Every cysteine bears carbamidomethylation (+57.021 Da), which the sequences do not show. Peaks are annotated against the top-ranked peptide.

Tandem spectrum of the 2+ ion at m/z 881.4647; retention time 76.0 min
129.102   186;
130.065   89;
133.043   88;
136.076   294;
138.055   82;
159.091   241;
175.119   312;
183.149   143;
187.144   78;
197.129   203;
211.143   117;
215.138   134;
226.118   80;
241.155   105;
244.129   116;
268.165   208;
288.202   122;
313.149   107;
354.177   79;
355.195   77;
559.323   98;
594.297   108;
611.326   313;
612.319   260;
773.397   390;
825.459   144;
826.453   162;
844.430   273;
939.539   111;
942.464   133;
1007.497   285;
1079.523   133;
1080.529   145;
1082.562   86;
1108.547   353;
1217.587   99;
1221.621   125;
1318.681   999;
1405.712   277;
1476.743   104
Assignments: 175.119 y1 | 773.397 y7 | 844.430 y8 | 1007.497 y9 | 1108.547 y10 | 1221.621 y11 | 1318.681 y12 | 1405.712 y13 | 1476.743 y14 | 215.138 b2 | 197.129 b2-H2O | 268.165 b3-H2O | 187.144 a2 | 183.149 internal PL-CO | 211.143 internal PL | 226.118 internal TAA-H2O | 244.129 internal TAA | 136.076 immonium Y
Top candidate: ITAASPLTYAPIAMGER (99%)
Error: +1.0 ppm | Matched intensity: 60% | Bonds covered: 10 of 16 | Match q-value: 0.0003 | Order not fixed by the main ion series: I1-T2, P11-E16

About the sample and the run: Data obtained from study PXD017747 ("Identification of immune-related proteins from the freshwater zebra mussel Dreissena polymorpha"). The specimen is from Dreissena polymorpha. Digestion: trypsin. The measurements were made on Q Exactive HF.